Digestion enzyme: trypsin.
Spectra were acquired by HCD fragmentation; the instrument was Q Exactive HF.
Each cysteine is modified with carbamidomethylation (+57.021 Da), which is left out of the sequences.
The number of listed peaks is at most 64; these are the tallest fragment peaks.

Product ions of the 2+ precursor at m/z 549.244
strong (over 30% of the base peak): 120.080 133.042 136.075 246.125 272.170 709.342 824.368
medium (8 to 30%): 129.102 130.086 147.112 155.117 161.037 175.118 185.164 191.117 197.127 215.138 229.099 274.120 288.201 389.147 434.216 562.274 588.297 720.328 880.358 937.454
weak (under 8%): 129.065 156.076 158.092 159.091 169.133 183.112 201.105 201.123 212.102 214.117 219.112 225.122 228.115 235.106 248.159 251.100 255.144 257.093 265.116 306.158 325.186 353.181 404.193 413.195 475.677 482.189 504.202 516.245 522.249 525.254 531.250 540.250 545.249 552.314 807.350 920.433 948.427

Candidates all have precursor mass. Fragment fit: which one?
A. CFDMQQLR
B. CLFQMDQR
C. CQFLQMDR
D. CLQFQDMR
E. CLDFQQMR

It is E, CLDFQQMR. Matched b and y ion counts: 3 for A, 4 for B, 2 for C, 5 for D and 9 for E.

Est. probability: 99%
Labelled peaks: immonium F = 120.080, a1 = 133.042, y1-NH3 = 158.092, y1 = 175.118, a2 = 246.125, b2 = 274.120, y2 = 306.158, b3 = 389.147, internal-FQQ = 404.193, y3 = 434.216, y4-NH3 = 545.249, y4 = 562.274, y5 = 709.342, y6 = 824.368, y7-NH3 = 920.433, y7 = 937.454